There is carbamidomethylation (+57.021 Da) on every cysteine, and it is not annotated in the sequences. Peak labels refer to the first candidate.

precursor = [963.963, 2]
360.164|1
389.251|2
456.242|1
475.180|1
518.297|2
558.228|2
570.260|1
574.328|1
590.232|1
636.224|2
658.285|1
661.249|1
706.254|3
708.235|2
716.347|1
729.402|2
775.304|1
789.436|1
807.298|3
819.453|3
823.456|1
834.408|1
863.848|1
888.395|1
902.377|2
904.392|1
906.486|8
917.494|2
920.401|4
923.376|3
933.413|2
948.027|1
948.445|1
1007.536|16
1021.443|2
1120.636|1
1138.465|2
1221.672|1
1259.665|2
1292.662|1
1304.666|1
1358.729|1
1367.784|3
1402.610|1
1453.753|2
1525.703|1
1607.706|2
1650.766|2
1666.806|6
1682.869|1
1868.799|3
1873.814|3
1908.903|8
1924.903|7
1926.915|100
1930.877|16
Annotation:
389.251,y3 +TLR
518.297,y4 +E
819.453,y7 +TSL
906.486,y8 +S
1007.536,y9 +T
1120.636,y10 +I
1221.672,y11 +T
1666.806,y15
360.164,b3 +MEV
475.180,b4 +D
706.254,b6 +CA
807.298,b7 +T
920.401,b8 +I
1021.443,b9 +T
902.377,b8-H2O
1926.915,prec
Proposed sequence: MEVDCATITSTSLETLR 0.99
Modified residues: only the fixed ones; Share of listed intensity explained: 64%; Bond coverage: 10 of 16; Measured neutral mass: 1925.911 Da

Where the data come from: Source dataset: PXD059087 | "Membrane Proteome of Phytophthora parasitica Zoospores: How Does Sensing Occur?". The sample derives from Phytophthora nicotianae. The sample: material: zoospore cell body membrane fraction; time: zoospore stage; medium: V8 liquid medium, then 2% water agar for 7 days, zoospores released in water; extract: membrane-enriched (Mem-PER), SDS-PAGE gel band in-gel tryptic digest. The digesting enzyme was trypsin. Instrument for these spectra: timsTOF Pro.